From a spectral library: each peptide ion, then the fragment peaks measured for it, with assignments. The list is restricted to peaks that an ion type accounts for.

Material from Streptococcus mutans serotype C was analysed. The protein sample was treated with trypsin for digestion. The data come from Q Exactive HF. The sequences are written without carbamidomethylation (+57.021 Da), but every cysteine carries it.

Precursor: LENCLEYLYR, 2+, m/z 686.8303
  102.055 Th, 127 <E immonium>
  133.043 Th, 31 <C(cam) immonium>
  136.075 Th, 756 <Y immonium>
  158.092 Th, 41 <y1-NH3>
  175.118 Th, 311 <y1>
  215.138 Th, 734 <a2>
  226.082 Th, 63 <internal-EN-H2O>
  243.133 Th, 431 <b2>
  244.092 Th, 29 <internal-EN>
  247.085 Th, 31 <internal-NC-CO>
  249.160 Th, 23 <internal-YL-CO>
  275.080 Th, 215 <internal-NC>
  277.154 Th, 28 <internal-YL>
  321.156 Th, 114 <y2-NH3>
  338.181 Th, 255 <y2>
  357.176 Th, 116 <b3>
  386.111 Th, 92 <internal-ENC-H2O>
  388.165 Th, 96 <internal-NCL>
  403.167 Th, 42 <internal-CLE>
  404.124 Th, 22 <internal-ENC>
  406.195 Th, 35 <internal-LEY>
  434.238 Th, 23 <y3-NH3>
  451.265 Th, 262 <y3>
  500.181 Th, 40 <b4-NH3>
  517.210 Th, 122 <b4>
  614.328 Th, 616 <y4>
  725.362 Th, 77 <y5-H2O>
  743.370 Th, 885 <y5>
  856.453 Th, 727 <y6>
  1016.487 Th, 508 <y7>
  1113.500 Th, 189 <y8-NH3>
  1130.527 Th, 1000 <y8>
  1242.551 Th, 140 <y9-NH3>
  1259.572 Th, 182 <y9>
Probability correct: 99%

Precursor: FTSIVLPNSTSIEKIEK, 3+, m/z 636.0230
  147.113 Th, 104 <y1>
  161.092 Th, 17 <internal-TS-CO>
  171.076 Th, 44 <internal-TS-H2O>
  173.128 Th, 408 <internal-SI-CO>
  184.108 Th, 43 <internal-PN-CO>
  185.165 Th, 212 <internal-IV-CO>
  189.087 Th, 33 <internal-TS>
  201.123 Th, 603 <internal-SI>
  211.144 Th, 18 <internal-LP>
  212.103 Th, 221 <internal-PN>
  213.159 Th, 156 <internal-IV>
  221.128 Th, 647 <a2>
  231.113 Th, 282 <b2-H2O>
  249.123 Th, 240 <b2>
  258.144 Th, 117 <y2-H2O>
  276.154 Th, 97 <y2>
  281.123 Th, 19 <internal-PNS-H2O>
  282.180 Th, 70 <internal-SIV-H2O>
  284.160 Th, 132 <internal-TSI-H2O>
  299.134 Th, 79 <internal-PNS>
  300.191 Th, 529 <internal-SIV>
  302.170 Th, 73 <internal-TSI>
  318.144 Th, 310 <b3-H2O>
  336.155 Th, 38 <b3>
  371.232 Th, 19 <y3-H2O>
  389.240 Th, 66 <y3>
  400.183 Th, 30 <internal-PNST>
  401.238 Th, 41 <internal-TSIV>
  413.277 Th, 31 <internal-SIVL>
  431.227 Th, 84 <b4-H2O>
  517.335 Th, 121 <y4>
  530.297 Th, 45 <b5-H2O>
  574.816 Th, 28 <y10++>
  614.334 Th, 106 <y11-H2O++>
  614.828 Th, 139 <y11-NH3++>
  623.337 Th, 750 <y11++>
  628.362 Th, 16 <y5-H2O>
  643.378 Th, 42 <b6-H2O>
  646.375 Th, 137 <y5>
  670.868 Th, 18 <y12-H2O++>
  671.367 Th, 28 <y12-NH3++>
  679.879 Th, 163 <y12++>
  759.458 Th, 105 <y6>
  829.471 Th, 18 <y15++>
  846.493 Th, 217 <y7>
  947.540 Th, 144 <y8>
  1034.569 Th, 254 <y9>
  1131.582 Th, 16 <y10-NH3>
  1148.610 Th, 194 <y10>
  1227.660 Th, 76 <y11-H2O>
  1228.653 Th, 98 <y11-NH3>
  1245.666 Th, 1000 <y11>
  1358.756 Th, 94 <y12>
Probability correct: 99%